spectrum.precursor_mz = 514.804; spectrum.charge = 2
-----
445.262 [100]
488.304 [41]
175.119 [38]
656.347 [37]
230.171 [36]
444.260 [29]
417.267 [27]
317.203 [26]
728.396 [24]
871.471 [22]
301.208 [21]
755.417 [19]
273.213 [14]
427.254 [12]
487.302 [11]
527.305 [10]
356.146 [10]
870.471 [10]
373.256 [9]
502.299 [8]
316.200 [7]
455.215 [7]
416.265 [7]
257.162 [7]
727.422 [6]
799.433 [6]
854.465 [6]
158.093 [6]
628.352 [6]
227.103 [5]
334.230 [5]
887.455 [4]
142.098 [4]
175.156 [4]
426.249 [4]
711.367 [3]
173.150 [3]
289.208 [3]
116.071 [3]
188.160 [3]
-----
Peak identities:
158.093: y1-NH3
175.119: y1
230.171: whole tag
257.162: y2-NH3
273.213: a1
301.208: b1
356.146: int(PEE)
373.256: y3
455.215: int(PEEV)
502.299: y4
527.305: b3
628.352: a4
656.347: b4
711.367: y6-NH3
727.422: a5
728.396: y6
755.417: b5
Likeliest peptide: [TMT6plex]-APEEVVR
Chance of being right: 0.99
Mods: a TMT 6/10/11-plex tag on the N-terminus | Monoisotopic mass: 1027.5865 Da | Explained intensity: 43% | Cleavages seen: 5 of 6 | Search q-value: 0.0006

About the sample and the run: The sample is from Arabidopsis thaliana. Sample details: material: whole seedlings. Peptides were generated by digestion with trypsin. MS2 spectra: HCD, acquired on Q Exactive.